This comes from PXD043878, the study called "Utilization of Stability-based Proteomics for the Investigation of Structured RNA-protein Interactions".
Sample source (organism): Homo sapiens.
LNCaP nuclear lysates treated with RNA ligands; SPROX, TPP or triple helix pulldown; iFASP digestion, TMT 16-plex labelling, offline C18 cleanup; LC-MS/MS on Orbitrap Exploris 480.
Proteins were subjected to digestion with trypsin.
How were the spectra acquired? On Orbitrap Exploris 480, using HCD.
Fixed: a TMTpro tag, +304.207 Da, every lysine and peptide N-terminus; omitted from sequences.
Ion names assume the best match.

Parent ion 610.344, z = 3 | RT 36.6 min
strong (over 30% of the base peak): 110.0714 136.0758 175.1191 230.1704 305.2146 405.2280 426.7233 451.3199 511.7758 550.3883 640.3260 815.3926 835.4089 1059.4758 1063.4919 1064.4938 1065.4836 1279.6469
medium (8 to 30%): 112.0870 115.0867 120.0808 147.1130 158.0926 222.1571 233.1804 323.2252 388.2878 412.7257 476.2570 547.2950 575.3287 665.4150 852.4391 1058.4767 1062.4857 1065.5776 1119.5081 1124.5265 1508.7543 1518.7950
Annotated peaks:
  451.3199 y1
  550.3883 y2
  665.4150 y3
  852.4391 b4
  426.7233 b4(2+)
  476.2570 b5(2+)
  511.7758 b6(2+)
  547.2950 b7(2+)
  1279.6469 b9
  640.3260 b9(2+)
  575.3287 b2-17
  835.4089 b4-17
  112.0870 imm R-17
  305.2146 tag ion
Shortlist:
* RMMEVAAADVK	99%
Modifications: only the fixed ones | Calculated monoisotopic mass: 1828.0196 Da | Share of listed intensity explained: 39% | Bonds covered: 7 of 10 | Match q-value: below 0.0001 | Organism: Homo sapiens